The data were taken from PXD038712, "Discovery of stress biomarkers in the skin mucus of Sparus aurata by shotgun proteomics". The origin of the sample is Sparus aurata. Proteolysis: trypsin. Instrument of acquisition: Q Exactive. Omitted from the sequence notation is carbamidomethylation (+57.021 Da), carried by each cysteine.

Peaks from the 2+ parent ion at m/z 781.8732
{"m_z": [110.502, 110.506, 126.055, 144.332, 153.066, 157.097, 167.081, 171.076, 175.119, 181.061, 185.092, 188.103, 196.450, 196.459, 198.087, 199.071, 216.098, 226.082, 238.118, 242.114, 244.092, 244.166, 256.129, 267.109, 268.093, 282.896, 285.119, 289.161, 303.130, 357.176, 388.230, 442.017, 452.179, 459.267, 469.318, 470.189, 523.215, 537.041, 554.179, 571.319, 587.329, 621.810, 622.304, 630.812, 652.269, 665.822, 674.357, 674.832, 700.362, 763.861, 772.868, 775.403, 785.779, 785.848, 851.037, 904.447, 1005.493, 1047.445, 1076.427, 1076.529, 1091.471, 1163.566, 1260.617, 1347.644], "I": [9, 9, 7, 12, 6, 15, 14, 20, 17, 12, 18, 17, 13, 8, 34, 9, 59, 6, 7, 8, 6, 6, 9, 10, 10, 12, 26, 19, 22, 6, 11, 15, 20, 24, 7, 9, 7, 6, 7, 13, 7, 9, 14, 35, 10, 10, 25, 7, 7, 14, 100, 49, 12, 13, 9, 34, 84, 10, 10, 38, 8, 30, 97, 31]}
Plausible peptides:
1. QSSPSATETSQAVNR - 99%
Modified residues: none; Chemical formula: C61H103N21O27; Mass error: -0.9 ppm; Explained intensity: 72%; Cleavages seen: 13 of 14; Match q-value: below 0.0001; Protein's organism: Sparus aurata; Observed mass: 1561.732 Da; Order not fixed by the main ion series: Q1-S2
What each peak is: 175.119 y1 | 289.161 y2 | 388.230 y3 | 459.267 y4 | 587.329 y5 | 674.357 y6 | 775.403 y7 | 904.447 y8 | 1005.493 y9 | 1076.529 y10 | 1163.566 y11 | 1260.617 y12 | 630.812 y12(2+) | 1347.644 y13 | 216.098 b2 | 303.130 b3 | 621.810 y12-H2O(2+) | 622.304 y12-NH3(2+) | 198.087 b2-H2O | 199.071 b2-NH3 | 285.119 b3-H2O | 470.189 b5-NH3 | 188.103 a2 | 772.868 parent-H2O(2+) | 157.097 internal-SP-CO | 167.081 internal-SP-H2O | 185.092 internal-SP | 238.118 internal-PSA-H2O | 256.129 internal-PSA | 357.176 internal-PSAT